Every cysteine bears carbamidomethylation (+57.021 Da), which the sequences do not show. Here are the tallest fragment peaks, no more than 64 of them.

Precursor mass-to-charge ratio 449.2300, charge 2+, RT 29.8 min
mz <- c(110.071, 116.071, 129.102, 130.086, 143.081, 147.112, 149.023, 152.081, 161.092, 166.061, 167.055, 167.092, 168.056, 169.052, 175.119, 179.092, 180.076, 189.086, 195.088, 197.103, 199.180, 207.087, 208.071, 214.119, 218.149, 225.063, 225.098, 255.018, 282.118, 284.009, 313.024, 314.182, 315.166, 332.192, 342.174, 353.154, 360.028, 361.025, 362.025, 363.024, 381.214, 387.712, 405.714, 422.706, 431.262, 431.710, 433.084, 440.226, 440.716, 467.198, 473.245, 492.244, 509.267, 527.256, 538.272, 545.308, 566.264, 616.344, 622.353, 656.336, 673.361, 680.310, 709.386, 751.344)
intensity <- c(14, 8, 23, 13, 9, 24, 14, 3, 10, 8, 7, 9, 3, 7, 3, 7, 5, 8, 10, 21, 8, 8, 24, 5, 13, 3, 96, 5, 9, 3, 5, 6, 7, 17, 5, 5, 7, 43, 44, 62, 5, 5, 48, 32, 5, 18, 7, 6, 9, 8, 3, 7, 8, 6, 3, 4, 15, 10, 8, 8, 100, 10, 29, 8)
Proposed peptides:
- SHGANVNAK | 99%
Mods: none
Formula: C36H60N14O13
Calculated monoisotopic mass: 896.4464 Da
Mass error: -1.1 ppm
Explained intensity: 55%
Cleavages seen: 8 of 8
Taxon: Homo sapiens
Neutral mass: 896.445 Da
Annotated peaks: {"imm(H)": 110.07, "y1-H2O+": 129.10, "y1-NH3+": 130.09, "y1+": 147.11, "internal HG-CO": 167.09, "internal HG": 195.09, "a2+": 197.10, "b2-H2O+": 207.09, "internal NV": 214.12, "y2+": 218.15, "b2+": 225.10, "b3+": 282.12, "y3-H2O+": 314.18, "y3-NH3+": 315.17, "y3+": 332.19, "internal GANV": 342.17, "b4+": 353.15, "y8++": 405.71, "y4+": 431.26, "precursor-H2O++": 440.23, "precursor-NH3++": 440.72, "b5+": 467.20, "a6+": 538.27, "y5+": 545.31, "b6+": 566.26, "y6+": 616.34, "y7-NH3+": 656.34, "y7+": 673.36, "b7+": 680.31, "b8+": 751.34}

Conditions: The biological material was derived from Homo sapiens. The data were collected using HCD fragmentation.